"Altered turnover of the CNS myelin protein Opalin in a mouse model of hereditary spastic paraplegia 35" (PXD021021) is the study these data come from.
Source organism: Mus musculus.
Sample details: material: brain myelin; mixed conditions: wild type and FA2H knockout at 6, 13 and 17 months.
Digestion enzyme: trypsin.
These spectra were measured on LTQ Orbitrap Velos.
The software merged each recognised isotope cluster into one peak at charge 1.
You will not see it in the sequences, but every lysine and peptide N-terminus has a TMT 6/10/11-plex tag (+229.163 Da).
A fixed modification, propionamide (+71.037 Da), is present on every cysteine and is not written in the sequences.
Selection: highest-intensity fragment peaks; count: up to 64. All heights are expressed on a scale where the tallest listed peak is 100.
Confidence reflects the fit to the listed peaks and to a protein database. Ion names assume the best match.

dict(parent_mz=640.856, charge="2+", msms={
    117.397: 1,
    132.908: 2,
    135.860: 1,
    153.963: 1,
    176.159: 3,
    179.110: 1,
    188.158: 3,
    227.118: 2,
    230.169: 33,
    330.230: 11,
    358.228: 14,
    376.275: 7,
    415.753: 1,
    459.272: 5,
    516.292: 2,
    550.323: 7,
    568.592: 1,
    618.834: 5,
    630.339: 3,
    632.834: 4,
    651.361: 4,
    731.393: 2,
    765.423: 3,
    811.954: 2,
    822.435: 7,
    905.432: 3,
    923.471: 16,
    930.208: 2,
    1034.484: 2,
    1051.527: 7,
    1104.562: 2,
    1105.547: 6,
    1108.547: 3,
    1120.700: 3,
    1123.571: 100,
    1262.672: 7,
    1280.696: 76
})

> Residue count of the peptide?
7 residues long.

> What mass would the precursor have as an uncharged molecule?
1279.697 Da. Working: subtract the proton mass 1.00728 from the m/z, then multiply by 2.

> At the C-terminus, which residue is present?
Lysine, K.

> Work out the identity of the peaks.
376.28 y1 +K
550.32 y2 +C
651.36 y3 +T
765.42 y4 +N
822.44 y5 +G
923.47 y6 +T
358.23 b1 +Q
459.27 b2 +T
516.29 b3 +G
630.34 b4 +N
731.39 b5 +T
905.43 b6 +C
330.23 a1
1280.70 p
230.17 intact tag

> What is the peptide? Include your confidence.
1) QTGNTCK	0.99

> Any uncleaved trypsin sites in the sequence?
The peptide contains none.

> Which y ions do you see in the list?
y1, y2, y3, y4, y5 and y6.

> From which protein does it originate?
Synaptophysin (Syp, Q62277), residues 186 to 192.

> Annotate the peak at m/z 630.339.
m/z 630.339 is due to b4, that is, the first 4 residues (QTGN), charge 1+.